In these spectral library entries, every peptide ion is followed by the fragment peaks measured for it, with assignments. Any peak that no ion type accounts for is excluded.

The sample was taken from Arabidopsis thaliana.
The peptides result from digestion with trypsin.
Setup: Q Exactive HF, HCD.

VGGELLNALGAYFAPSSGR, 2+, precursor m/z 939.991
-----
1012.485 [100] [y10]
1310.651 [69] [y13]
1125.570 [66] [y11]
503.257 [46] [y5]
1196.600 [34] [y12]
574.292 [28] [y6]
884.431 [27] [y8]
1423.745 [27] [y14]
244.093 [25] [int(GGE)]
955.462 [25] [y9]
357.179 [23] [int(GGEL)]
721.363 [23] [y7]
486.231 [18] [y5-NH3]
343.161 [16] [b4]
470.259 [8] [int(ELLN)]
456.246 [7] [b5]
136.076 [7] [immonium Y]
175.119 [7] [y1]
302.144 [7] [y3-NH3]
557.273 [6] [y6-NH3]
228.135 [6] [int(LN)]
315.166 [6] [a4]
157.097 [5] [b2]
300.157 [5] [int(GEL)]
214.119 [5] [b3]
325.152 [4] [b4-H2O]
200.141 [4] [int(LN-CO)]
754.408 [4] [b8]
243.136 [4] [int(EL)]
215.140 [4] [int(EL-CO)]
129.103 [4] [a2]
-----
Assignment confidence: almost certain

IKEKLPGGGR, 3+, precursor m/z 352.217
-----
86.097 [100] [immonium L/I]
443.237 [91] [y5]
84.081 [59] [immonium K-NH3]
346.184 [38] [y4]
222.122 [26] [y5^2]
240.134 [24] [int(KE-H2O)]
556.321 [19] [y6]
371.227 [15] [b3]
481.315 [13] [b4-H2O]
426.212 [9] [y5-NH3]
684.413 [8] [y7]
813.458 [5] [y8]
258.145 [5] [int(KE)]
175.119 [4] [y1]
158.093 [4] [y1-NH3]
224.176 [4] [b2-H2O]
289.163 [4] [y3]
155.081 [3] [int(PG)]
84.045 [3] [immonium E-H2O]
242.186 [3] [b2]
499.321 [3] [b4]
101.107 [3] [immonium K]
386.237 [3] [int(KEK)]
329.158 [2] [y4-NH3]
102.056 [2] [immonium E]
-----
Assignment confidence: almost certain